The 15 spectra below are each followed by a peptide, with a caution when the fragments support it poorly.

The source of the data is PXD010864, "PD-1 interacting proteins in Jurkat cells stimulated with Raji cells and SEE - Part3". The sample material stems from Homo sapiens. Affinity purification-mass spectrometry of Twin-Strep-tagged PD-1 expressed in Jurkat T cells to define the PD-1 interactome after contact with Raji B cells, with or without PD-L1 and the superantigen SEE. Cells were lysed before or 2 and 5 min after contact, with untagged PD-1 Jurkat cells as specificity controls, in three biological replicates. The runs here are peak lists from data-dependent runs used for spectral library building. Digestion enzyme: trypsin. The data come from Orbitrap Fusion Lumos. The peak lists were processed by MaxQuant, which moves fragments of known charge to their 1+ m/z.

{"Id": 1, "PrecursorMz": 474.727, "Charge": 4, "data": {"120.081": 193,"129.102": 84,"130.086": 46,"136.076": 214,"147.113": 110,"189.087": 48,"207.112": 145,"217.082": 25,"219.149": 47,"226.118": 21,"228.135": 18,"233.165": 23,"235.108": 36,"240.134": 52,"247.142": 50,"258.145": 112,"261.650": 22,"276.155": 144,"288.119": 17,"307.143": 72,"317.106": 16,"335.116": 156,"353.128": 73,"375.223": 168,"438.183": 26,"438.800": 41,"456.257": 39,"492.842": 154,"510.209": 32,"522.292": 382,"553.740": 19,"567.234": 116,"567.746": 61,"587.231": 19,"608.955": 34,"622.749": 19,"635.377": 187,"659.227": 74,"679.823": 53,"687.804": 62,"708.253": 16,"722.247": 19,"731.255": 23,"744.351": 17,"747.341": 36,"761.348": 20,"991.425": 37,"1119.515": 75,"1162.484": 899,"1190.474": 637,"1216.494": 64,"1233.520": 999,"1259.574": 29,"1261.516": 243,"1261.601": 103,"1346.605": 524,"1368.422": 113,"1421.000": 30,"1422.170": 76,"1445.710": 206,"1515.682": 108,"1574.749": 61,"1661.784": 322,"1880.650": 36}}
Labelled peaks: no assignments
Likeliest peptide: unknown

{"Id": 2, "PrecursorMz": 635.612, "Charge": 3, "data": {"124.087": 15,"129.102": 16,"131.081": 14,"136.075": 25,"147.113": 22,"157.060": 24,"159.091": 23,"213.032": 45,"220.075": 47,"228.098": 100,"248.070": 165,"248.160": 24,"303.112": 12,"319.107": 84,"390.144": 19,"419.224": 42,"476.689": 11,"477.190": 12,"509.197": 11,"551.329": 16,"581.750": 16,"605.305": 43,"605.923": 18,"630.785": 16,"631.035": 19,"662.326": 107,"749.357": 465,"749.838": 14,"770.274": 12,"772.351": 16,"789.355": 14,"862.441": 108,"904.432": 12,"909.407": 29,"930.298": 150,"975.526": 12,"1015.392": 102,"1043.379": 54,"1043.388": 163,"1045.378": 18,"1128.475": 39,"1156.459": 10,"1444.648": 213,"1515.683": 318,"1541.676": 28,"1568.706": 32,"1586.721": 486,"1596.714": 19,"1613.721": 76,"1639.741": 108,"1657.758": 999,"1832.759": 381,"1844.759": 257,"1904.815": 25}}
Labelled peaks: y1-H2O at 129.102, y1 at 147.113, immonium W at 159.091, a2 at 220.075, b2 at 248.070, y2 at 248.160, internal C(+57.02)AA at 303.112, b3 at 319.107, b4 at 390.144, y4 at 419.224, y5 at 605.305, y6 at 662.326, y7 at 749.357, y14-NH3²⁺ at 749.838, b8 at 770.274, y8 at 862.441, y17²⁺ at 909.407, b9 at 930.298, y9 at 975.526, a10 at 1015.392, b10 at 1043.388, y13 at 1444.648, y14 at 1515.683, y15-H2O at 1568.706, y15 at 1586.721, y16-H2O at 1639.741, y16 at 1657.758, precursor at 1904.815
Likeliest peptide: SC(+57.02)AAAGTEC(+57.02)LISGWGNTK plus a sodium ion in place of a proton (+21.982 Da), site not determined (confidence 90%)

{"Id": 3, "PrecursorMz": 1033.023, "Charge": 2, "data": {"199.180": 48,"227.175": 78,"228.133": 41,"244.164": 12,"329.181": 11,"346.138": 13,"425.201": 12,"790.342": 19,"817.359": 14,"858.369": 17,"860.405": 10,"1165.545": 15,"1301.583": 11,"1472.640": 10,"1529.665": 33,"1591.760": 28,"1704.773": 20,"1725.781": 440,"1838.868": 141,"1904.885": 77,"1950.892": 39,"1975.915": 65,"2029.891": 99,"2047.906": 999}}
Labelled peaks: a2 at 199.180, b2 at 227.175, y3 at 425.201, y13 at 1472.640, y14 at 1529.665, y16 at 1725.781, y17 at 1838.868
Likeliest peptide: LILPVGPAGGNQMLEQYDK and a sodium ion in place of a proton (+21.982 Da), position not fixed by the fragments (confidence 40%)

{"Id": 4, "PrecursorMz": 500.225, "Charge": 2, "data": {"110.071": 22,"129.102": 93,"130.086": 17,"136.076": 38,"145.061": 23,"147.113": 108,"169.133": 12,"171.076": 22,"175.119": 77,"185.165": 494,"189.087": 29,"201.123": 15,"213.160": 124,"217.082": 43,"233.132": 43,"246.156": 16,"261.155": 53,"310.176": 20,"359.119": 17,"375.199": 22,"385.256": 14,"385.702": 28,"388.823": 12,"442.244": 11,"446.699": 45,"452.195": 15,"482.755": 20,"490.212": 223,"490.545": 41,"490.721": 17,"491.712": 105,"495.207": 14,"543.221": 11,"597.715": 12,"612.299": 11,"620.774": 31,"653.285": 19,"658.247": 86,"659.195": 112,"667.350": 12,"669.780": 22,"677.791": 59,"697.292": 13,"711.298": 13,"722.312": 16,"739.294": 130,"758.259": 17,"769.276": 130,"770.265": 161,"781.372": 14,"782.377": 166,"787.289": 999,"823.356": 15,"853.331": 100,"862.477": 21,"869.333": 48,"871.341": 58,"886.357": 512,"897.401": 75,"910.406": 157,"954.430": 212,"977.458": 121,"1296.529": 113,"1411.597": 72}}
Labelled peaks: y1-H2O at 129.102, y1-NH3 at 130.086, y1 at 147.113, a2 at 185.165, b2 at 213.160, y2 at 261.155, precursor-NH3²⁺ at 491.712, y4 at 543.221, y5 at 658.247, a6 at 711.298, b6 at 739.294, y6-H2O at 769.276, y6-NH3 at 770.265, y6 at 787.289, b7 at 853.331, y7-NH3 at 869.333, y7 at 886.357
Likeliest peptide: LVEDMENK with a sodium ion in place of a proton (+21.982 Da); the site is not settled (confidence 90%)

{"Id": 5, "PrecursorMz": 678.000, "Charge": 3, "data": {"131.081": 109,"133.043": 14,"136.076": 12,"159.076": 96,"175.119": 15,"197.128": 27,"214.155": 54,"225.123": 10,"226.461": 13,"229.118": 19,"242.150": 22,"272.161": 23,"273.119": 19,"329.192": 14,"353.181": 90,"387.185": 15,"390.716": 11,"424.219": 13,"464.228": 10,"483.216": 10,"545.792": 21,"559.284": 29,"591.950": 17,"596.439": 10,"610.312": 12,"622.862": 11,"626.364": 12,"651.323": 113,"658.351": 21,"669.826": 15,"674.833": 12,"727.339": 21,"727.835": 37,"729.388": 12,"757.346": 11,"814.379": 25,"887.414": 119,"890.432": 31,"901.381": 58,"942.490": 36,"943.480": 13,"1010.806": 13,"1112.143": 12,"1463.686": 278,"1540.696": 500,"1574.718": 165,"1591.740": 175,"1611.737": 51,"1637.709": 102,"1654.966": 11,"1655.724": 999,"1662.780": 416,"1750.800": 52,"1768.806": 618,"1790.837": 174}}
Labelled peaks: a2 at 214.155, b2-NH3 at 225.123, b2 at 242.150, b3-NH3 at 353.181, b4-NH3 at 424.219, y10²⁺ at 545.792, y11²⁺ at 610.312, y5 at 626.364, y12²⁺ at 674.833, y16-NH3²⁺ at 887.414, y13 at 1463.686, y14-NH3 at 1574.718, y14 at 1591.740, y15 at 1662.780, y16 at 1790.837
Likeliest peptide: QLQAQDEEGGGH(+57.02)VPERPK (confidence 35%)

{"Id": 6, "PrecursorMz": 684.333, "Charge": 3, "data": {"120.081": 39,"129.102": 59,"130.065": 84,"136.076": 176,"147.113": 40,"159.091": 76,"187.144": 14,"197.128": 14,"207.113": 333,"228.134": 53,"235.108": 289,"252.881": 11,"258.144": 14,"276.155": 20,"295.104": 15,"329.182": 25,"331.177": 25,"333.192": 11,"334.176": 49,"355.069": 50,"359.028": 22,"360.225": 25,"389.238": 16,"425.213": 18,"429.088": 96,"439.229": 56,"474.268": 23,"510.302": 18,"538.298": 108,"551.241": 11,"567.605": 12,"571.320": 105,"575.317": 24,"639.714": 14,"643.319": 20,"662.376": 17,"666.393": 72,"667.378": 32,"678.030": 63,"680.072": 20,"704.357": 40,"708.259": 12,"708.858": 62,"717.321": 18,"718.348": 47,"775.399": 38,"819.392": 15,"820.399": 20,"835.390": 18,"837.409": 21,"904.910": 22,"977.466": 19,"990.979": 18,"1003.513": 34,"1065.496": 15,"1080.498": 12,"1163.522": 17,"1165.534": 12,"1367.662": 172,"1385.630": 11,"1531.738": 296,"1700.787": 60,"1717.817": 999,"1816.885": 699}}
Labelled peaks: y1-H2O at 129.102, immonium Y at 136.076, y1 at 147.113, immonium W at 159.091, a2 at 207.113, b2 at 235.108, y2-H2O at 258.144, y2 at 276.155, b3 at 334.176, y3 at 389.238, y4 at 575.317, y10-NH3²⁺ at 643.319, y5 at 704.357, y11²⁺ at 708.858, y6 at 775.399, y8 at 1003.513, y12 at 1531.738, y13-NH3 at 1700.787, y13 at 1717.817, y14 at 1816.885
Likeliest peptide: AYVWDNNK(+57.02)DLAEWLEK (confidence 70%)

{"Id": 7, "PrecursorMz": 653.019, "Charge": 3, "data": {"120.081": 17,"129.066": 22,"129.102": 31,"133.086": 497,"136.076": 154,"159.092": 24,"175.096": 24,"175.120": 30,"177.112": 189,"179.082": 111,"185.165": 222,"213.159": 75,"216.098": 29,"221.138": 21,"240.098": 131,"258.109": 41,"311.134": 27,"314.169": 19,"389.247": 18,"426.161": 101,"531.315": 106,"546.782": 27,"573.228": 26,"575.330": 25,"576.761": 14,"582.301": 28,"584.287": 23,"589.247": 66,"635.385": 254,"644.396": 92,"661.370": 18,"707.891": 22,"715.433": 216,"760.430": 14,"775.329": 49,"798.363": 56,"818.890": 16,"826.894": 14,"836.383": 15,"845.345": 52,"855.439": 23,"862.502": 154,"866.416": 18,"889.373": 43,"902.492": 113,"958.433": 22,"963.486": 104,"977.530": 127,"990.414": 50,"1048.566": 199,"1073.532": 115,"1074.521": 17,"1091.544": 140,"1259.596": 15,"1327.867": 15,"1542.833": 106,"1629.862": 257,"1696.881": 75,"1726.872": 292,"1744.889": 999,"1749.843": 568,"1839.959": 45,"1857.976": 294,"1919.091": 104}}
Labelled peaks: no assignments
Likeliest peptide: no peptide assigned

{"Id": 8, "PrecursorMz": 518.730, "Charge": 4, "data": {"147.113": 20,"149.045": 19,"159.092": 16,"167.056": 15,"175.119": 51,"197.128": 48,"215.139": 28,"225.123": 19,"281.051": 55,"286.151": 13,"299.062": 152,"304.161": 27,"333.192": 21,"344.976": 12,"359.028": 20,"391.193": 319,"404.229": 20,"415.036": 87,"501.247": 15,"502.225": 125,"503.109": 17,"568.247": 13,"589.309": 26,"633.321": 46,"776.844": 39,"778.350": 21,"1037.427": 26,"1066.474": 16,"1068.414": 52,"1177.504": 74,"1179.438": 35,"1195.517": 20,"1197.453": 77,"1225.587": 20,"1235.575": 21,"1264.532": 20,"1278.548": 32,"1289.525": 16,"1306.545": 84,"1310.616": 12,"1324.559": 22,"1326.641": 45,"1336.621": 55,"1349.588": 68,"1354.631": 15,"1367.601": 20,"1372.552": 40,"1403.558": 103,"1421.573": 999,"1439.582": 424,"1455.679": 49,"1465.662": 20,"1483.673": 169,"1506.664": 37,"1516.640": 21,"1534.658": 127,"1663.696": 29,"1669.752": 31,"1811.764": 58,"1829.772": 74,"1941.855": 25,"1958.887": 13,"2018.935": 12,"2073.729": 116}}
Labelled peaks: y1 at 175.119, a2 at 215.139, b2-H2O at 225.123, y2-H2O at 286.151, y2 at 304.161, y3 at 391.193, y4-H2O at 502.225, y5 at 633.321, b10-H2O at 1177.504, b10 at 1195.517, b11-H2O at 1306.545, b11 at 1324.559, y11 at 1372.552, b12-H2O at 1421.573, b12 at 1439.582, b13-H2O at 1534.658, b14-H2O at 1663.696, y15-H2O at 1811.764, y15 at 1829.772
Likeliest peptide: ELESQISELQEDLESER and a calcium ion in place of two protons (+37.947 Da), position not fixed by the fragments (confidence 90%)

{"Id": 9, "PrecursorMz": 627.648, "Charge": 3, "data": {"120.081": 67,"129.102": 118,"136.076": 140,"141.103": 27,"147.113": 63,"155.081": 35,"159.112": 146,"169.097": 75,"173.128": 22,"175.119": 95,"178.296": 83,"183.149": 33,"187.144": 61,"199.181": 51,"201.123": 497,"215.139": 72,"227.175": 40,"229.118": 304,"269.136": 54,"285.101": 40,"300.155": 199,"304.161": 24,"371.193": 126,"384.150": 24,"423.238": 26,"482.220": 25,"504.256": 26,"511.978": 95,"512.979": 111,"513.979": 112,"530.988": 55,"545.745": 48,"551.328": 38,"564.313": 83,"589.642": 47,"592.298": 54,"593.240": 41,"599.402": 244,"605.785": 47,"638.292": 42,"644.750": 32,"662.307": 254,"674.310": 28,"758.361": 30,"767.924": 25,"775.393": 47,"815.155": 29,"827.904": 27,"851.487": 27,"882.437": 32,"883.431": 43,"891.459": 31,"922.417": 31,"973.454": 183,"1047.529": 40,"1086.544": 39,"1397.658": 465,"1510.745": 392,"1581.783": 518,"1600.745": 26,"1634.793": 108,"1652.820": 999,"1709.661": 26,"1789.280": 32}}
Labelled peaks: y1 at 175.119, a2 at 201.123, b2 at 229.118, b3 at 300.155, y2 at 304.161, b4 at 371.193, y6 at 662.307, y7-NH3 at 758.361, y7 at 775.393, y13 at 1397.658, y14 at 1510.745, y15 at 1581.783, y16 at 1652.820
Likeliest peptide: DLAALGDKVNSLGETAER, carrying a sodium ion in place of a proton (+21.982 Da) at an undetermined site (confidence 40%)

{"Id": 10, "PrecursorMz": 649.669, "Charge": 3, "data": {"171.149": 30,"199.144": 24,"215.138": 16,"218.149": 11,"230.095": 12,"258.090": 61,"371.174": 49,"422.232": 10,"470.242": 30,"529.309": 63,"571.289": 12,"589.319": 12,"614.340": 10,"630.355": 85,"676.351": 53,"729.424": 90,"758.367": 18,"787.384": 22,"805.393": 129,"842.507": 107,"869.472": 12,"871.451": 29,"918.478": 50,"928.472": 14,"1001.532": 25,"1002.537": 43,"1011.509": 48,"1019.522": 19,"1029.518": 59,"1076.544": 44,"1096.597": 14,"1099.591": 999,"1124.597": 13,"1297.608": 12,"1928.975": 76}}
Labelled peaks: y2 at 218.149, b6-NH3²⁺ at 371.174, y5 at 589.319, y6 at 676.351, b6 at 758.367, y7-H2O at 787.384, y7 at 805.393, b7 at 871.451, y8 at 918.478, b8 at 928.472, b9-H2O at 1011.509, y9 at 1019.522, b9 at 1029.518, y10 at 1076.544, b10-H2O at 1124.597
Likeliest peptide: (+57.02)-KKVDDDLGTIESLEEAK (confidence 50%); K(+57.02)KVDDDLGTIESLEEAK (confidence 5%); KK(+57.02)VDDDLGTIESLEEAK (confidence 5%)
Localization is not certain.

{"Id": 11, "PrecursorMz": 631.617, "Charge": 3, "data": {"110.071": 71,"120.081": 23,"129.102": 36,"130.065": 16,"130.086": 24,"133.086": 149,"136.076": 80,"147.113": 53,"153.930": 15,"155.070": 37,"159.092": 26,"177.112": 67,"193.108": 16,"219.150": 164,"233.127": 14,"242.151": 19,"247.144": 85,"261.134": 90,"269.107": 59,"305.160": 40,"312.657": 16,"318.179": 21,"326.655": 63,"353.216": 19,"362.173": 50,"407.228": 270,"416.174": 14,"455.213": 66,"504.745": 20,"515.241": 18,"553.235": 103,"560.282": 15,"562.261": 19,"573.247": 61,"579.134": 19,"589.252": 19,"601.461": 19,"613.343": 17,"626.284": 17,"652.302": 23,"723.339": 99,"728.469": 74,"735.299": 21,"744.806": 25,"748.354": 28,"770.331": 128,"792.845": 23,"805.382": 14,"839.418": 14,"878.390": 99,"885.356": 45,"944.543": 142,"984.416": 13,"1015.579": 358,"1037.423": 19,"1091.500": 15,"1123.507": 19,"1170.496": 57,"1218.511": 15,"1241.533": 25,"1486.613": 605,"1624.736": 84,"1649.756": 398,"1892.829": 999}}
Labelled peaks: immonium H at 110.071, immonium F at 120.081, y1-H2O at 129.102, y1-NH3 at 130.086, immonium Y at 136.076, y1 at 147.113, immonium W at 159.092, b2 at 269.107, b5²⁺ at 326.655, b6²⁺ at 362.173, y3 at 407.228, b3 at 416.174, b7²⁺ at 455.213, b8²⁺ at 504.745, internal MFHV at 515.241, b4 at 553.235, b9²⁺ at 562.261, b5 at 652.302, b6 at 723.339, y6 at 770.331, y14²⁺ at 878.390, y7 at 885.356, y8 at 984.416, b9 at 1123.507, y9 at 1170.496, y10 at 1241.533, b12 at 1486.613, y13 at 1624.736, precursor at 1892.829
Likeliest peptide: HMFHVAWVDPEDPYK with a sodium ion in place of a proton (+21.982 Da) (unlocalised) (confidence 90%)

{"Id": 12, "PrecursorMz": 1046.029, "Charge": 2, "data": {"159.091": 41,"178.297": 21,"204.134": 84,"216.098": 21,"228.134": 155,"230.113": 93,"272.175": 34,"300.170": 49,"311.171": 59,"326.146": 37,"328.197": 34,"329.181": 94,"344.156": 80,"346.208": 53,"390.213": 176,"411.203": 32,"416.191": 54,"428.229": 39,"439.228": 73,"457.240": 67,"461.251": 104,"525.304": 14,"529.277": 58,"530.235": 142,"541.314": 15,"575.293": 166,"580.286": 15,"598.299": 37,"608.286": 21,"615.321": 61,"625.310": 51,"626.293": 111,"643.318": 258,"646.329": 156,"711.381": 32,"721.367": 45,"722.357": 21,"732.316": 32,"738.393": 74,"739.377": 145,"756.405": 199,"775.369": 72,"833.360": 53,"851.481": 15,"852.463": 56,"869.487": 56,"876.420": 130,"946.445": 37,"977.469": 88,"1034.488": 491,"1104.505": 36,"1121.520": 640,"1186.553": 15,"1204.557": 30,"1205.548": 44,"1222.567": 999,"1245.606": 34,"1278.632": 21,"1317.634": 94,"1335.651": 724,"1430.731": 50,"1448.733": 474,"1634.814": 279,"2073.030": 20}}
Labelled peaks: no assignments
Likeliest peptide: unknown

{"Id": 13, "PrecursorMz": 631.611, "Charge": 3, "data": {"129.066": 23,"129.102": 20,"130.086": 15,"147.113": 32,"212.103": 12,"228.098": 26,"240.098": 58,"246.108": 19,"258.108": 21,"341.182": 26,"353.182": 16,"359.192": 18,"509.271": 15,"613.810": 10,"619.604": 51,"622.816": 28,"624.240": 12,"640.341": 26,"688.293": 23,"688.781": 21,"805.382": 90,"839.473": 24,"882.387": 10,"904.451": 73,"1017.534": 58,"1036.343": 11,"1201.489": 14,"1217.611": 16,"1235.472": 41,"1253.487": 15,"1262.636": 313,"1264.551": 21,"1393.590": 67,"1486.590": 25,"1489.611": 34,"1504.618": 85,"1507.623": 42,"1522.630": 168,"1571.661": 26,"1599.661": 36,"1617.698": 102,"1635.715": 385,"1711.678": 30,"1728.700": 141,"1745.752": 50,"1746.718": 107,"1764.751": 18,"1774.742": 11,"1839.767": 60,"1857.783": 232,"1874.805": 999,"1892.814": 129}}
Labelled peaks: y1-H2O at 129.102, y1-NH3 at 130.086, y1 at 147.113, b2-H2O at 240.098, b2 at 258.108, b3-H2O at 353.182, y5 at 640.341, y11-H2O²⁺ at 688.293, y11-NH3²⁺ at 688.781, y7 at 839.473, y14²⁺ at 882.387, b8-H2O at 1036.343, b10-H2O at 1235.472, b10 at 1253.487, y10 at 1264.551, y11 at 1393.590, y12-H2O at 1504.618, y12 at 1522.630, b13-H2O at 1599.661, y13 at 1635.715, b14-H2O at 1728.700, y14-H2O at 1745.752, b14 at 1746.718, precursor at 1892.814
Likeliest peptide: EQLEEEEEAKHNLEK, carrying a calcium ion in place of two protons (+37.947 Da) at an undetermined site (confidence 90%)

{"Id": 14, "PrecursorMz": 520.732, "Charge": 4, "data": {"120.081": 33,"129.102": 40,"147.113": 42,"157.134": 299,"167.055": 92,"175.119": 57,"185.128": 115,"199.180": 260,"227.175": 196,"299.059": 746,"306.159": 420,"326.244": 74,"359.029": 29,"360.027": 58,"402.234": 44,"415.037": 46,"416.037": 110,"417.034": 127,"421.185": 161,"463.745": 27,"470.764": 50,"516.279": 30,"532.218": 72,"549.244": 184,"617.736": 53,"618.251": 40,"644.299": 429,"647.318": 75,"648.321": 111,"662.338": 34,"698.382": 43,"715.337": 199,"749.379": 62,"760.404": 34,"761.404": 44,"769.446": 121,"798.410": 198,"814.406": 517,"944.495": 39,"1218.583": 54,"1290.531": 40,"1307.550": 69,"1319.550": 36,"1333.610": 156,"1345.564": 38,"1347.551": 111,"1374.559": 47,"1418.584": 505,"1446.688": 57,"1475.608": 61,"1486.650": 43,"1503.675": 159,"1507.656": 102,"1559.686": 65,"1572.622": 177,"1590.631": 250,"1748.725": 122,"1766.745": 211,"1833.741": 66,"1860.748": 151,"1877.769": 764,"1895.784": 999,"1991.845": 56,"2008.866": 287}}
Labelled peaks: a2 at 157.134, y1 at 175.119, b2 at 185.128, y2 at 306.159, y3 at 421.185, y4-NH3 at 532.218, y4 at 549.244, b11 at 1290.531, b12 at 1418.584, y14-H2O at 1748.725, y14 at 1766.745, y15-H2O at 1877.769, y15 at 1895.784, y16-NH3 at 1991.845, y16 at 2008.866
Likeliest peptide: ALEEETKNHEAQIQDMR with a calcium ion in place of two protons (+37.947 Da) (unlocalised) (confidence 90%)

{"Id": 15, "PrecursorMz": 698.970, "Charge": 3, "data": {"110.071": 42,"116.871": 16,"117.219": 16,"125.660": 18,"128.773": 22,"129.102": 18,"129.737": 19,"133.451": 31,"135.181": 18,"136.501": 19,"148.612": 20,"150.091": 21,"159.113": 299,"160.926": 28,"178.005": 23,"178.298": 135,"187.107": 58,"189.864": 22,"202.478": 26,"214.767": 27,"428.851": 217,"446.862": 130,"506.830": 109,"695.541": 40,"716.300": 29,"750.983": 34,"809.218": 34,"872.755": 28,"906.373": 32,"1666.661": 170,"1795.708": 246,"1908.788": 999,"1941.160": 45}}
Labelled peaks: no assignments
Likeliest peptide: no peptide assigned